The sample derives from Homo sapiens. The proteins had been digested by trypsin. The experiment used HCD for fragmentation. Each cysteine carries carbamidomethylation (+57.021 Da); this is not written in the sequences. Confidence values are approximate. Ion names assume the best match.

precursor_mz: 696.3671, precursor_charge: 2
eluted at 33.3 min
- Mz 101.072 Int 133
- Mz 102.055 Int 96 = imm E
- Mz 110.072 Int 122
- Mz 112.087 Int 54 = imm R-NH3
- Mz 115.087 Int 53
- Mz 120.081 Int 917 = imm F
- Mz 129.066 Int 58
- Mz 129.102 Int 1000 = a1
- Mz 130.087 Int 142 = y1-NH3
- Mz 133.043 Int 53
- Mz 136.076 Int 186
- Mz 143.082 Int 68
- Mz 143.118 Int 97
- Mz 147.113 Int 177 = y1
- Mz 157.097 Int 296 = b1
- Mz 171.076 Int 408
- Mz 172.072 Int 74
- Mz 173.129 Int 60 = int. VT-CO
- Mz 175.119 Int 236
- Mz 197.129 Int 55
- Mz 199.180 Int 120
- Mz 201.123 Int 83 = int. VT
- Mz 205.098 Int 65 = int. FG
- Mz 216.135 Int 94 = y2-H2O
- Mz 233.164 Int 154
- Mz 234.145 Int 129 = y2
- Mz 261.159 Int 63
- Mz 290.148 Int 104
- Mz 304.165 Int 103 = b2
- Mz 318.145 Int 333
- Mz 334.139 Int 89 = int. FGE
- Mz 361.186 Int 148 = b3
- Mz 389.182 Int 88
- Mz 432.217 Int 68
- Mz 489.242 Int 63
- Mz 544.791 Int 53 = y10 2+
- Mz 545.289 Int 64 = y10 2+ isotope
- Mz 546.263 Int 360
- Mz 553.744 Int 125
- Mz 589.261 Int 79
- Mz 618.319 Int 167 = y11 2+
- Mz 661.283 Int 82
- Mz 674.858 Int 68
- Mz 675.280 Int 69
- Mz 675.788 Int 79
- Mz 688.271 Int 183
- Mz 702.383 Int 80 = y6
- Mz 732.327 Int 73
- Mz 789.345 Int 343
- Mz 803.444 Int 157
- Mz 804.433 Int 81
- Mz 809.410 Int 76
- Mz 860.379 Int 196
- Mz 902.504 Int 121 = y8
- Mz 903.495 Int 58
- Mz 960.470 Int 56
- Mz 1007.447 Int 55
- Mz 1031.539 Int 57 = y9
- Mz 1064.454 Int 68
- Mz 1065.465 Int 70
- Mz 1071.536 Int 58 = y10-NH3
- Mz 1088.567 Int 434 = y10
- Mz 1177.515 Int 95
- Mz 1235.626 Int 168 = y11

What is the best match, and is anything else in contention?
* (carb)-LFGEVTRPTNSK - very strong